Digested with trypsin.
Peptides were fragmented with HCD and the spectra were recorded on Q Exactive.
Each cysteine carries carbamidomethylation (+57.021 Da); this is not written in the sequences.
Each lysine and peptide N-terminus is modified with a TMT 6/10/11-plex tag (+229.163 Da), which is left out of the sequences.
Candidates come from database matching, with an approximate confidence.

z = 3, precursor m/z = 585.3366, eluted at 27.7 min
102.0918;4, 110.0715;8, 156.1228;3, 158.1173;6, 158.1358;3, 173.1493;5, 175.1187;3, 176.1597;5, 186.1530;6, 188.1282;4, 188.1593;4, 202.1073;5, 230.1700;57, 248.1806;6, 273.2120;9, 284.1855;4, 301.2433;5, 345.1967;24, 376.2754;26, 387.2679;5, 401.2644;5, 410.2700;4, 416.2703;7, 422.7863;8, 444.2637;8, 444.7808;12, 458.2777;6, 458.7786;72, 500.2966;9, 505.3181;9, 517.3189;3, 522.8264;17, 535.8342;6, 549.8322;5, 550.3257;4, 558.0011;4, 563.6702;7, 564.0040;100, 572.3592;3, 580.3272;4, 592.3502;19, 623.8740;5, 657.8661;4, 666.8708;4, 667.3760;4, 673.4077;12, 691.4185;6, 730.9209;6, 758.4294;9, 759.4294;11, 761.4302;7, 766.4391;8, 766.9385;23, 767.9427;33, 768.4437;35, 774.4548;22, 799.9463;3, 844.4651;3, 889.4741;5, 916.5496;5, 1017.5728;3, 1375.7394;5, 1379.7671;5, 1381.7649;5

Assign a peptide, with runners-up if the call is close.
DVKDM[Oxidation]VSEK (very high, 99%)

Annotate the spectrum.
precursor-CH4SO+++: 564.0040
b4++: 458.7786
whole tag: 230.1700
y1: 376.2754
b1: 345.1967
y5-CH4SO: 774.4548
y3: 592.3502
y4-H2O: 673.4077
y2: 505.3181
b2: 444.2637
a2: 416.2703
y4: 691.4185
b3++: 401.2644
b4: 916.5496
int VKD: 572.3592

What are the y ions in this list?
y1, y2, y3 and y4.